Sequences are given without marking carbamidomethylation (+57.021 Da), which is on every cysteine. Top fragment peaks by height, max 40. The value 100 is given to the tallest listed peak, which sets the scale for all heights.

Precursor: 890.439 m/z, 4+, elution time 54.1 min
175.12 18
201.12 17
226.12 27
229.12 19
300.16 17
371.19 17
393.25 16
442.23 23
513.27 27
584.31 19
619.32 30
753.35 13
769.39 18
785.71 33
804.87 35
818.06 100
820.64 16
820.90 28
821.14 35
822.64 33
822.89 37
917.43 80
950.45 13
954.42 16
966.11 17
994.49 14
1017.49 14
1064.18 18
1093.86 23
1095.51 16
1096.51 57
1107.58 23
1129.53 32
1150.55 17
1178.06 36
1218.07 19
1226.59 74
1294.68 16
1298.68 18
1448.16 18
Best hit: DLAAAAAQGPQLPPPQAQPQPSGTGGGVSGQDRYDR, 0.90
Modifications: none
Elemental formula: C150H236N48O53
Cleavages seen: 15 of 35
Protein match: Interferon regulatory factor 2-binding protein 1 (IRF2BP1, Q8IU81)
Location: 79-114
Residues the ladder does not order: D1-L2, Q8-G9, P10-Q11, P15-Q18, P19-Q20, P21-G27, V28-D35
Peak labels:
| m/z | ion |
|---|---|
| 175.12 | y1 |
| 201.12 | a2 |
| 226.12 | internal-PQ |
| 229.12 | b2 |
| 300.16 | b3 |
| 371.19 | b4 |
| 442.23 | b5 |
| 513.27 | b6 |
| 584.31 | b7 |
| 619.32 | internal-PPPQAQ |
| 753.35 | y22+++ |
| 769.39 | b9 |
| 785.71 | y23+++ |
| 804.87 | y16++ |
| 818.06 | y24+++ |
| 917.43 | y18++ |
| 994.49 | b11 |
| 1095.51 | y9 |
| 1107.58 | b12 |
| 1129.53 | y22++ |
| 1178.06 | y23++ |
| 1218.07 | y24-NH3++ |
| 1226.59 | y24++ |

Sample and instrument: The sample derives from Homo sapiens. Proteolysis: trypsin. How were the ions fragmented? By HCD.